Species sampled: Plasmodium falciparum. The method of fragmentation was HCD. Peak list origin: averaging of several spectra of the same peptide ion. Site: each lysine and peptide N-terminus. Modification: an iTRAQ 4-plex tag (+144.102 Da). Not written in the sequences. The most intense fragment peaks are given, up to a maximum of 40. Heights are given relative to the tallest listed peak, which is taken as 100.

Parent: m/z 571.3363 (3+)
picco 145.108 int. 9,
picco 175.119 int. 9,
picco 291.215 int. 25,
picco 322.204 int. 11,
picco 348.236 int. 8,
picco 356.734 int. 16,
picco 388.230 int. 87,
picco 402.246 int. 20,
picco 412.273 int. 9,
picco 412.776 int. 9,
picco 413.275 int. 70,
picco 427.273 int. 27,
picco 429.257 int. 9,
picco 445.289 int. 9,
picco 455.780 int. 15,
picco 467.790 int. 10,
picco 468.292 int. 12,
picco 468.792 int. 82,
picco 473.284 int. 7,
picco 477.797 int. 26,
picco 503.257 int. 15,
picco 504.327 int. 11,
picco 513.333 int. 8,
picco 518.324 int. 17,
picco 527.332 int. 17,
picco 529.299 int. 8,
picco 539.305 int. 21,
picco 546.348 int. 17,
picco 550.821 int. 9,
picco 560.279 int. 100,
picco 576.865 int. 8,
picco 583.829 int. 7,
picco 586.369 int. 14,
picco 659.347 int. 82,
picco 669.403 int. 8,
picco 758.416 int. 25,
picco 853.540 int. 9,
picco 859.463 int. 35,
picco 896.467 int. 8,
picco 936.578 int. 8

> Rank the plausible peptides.
EKPPITVVGDVGGR (confidence 99%)

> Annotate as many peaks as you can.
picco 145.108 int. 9 intact tag,
picco 175.119 int. 9 y1,
picco 291.215 int. 25 ?,
picco 322.204 int. 11 b3²⁺,
picco 348.236 int. 8 ?,
picco 356.734 int. 16 ?,
picco 388.230 int. 87 y4,
picco 402.246 int. 20 ?,
picco 412.273 int. 9 ?,
picco 412.776 int. 9 ?,
picco 413.275 int. 70 int(ITVV),
picco 427.273 int. 27 b5²⁺,
picco 429.257 int. 9 ?,
picco 445.289 int. 9 ?,
picco 455.780 int. 15 ?,
picco 467.790 int. 10 ?,
picco 468.292 int. 12 ?,
picco 468.792 int. 82 b6-H2O²⁺,
picco 473.284 int. 7 ?,
picco 477.797 int. 26 b6²⁺,
picco 503.257 int. 15 y5,
picco 504.327 int. 11 ?,
picco 513.333 int. 8 ?,
picco 518.324 int. 17 b7-H2O²⁺,
picco 527.332 int. 17 b7²⁺,
picco 529.299 int. 8 ?,
picco 539.305 int. 21 ?,
picco 546.348 int. 17 b2,
picco 550.821 int. 9 ?,
picco 560.279 int. 100 y6,
picco 576.865 int. 8 b8²⁺,
picco 583.829 int. 7 y12²⁺,
picco 586.369 int. 14 ?,
picco 659.347 int. 82 y7,
picco 669.403 int. 8 ?,
picco 758.416 int. 25 y8,
picco 853.540 int. 9 b5,
picco 859.463 int. 35 y9,
picco 896.467 int. 8 ?,
picco 936.578 int. 8 b6-H2O

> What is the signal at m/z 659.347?
The peak at m/z 659.347 belongs to y7, i.e. the last 7 residues (VGDVGGR), charge 1+.